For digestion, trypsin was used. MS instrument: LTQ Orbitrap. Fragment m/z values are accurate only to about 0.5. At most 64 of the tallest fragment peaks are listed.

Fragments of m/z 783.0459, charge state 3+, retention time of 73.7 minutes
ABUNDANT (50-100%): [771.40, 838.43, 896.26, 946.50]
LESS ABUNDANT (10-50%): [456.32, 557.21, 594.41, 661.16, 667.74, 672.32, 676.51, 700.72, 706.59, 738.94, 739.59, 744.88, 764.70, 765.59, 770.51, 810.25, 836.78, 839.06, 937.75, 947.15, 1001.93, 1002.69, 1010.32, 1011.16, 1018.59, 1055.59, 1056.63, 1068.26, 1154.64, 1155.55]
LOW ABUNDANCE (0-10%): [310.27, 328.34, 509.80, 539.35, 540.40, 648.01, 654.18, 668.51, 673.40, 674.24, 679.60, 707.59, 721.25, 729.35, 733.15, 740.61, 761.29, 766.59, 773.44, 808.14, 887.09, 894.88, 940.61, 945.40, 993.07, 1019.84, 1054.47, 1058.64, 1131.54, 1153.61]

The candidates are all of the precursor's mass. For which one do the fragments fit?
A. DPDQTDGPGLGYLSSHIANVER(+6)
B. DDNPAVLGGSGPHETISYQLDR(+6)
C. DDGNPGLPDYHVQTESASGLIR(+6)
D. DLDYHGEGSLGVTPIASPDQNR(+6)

A, sequence DPDQTDGPGLGYLSSHIANVER(+6). Count the b and y ions that match: 21 for A, 5 for B, 4 for C and 4 for D.

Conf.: very high, 99%
Peaks accounted for:
- y5, 594.41
- y9, 1018.59
- y9 2+, 509.80
- y10 +L, 1131.54
- y11 2+ +Y, 648.01
- y12 2+ +G, 676.51
- y13 2+ +L, 733.15
- y15 2+ +PG, 810.25
- y16 2+ +G, 838.43
- y17 2+ +D, 896.26
- y18 2+ +T, 946.50
- y19 3+ +Q, 674.24
- y20 2+ +D, 1068.26
- y21 3+ +P, 744.88
- b3 +DPD, 328.34
- b4 +Q, 456.32
- b5 +T, 557.21
- b6 +D, 672.32
- b7 +G, 729.35
- y17-H2O 2+, 887.09
- y18-H2O 2+, 937.75
- b5-H2O, 539.35
- b6-H2O, 654.18
- b6 M+1, 673.40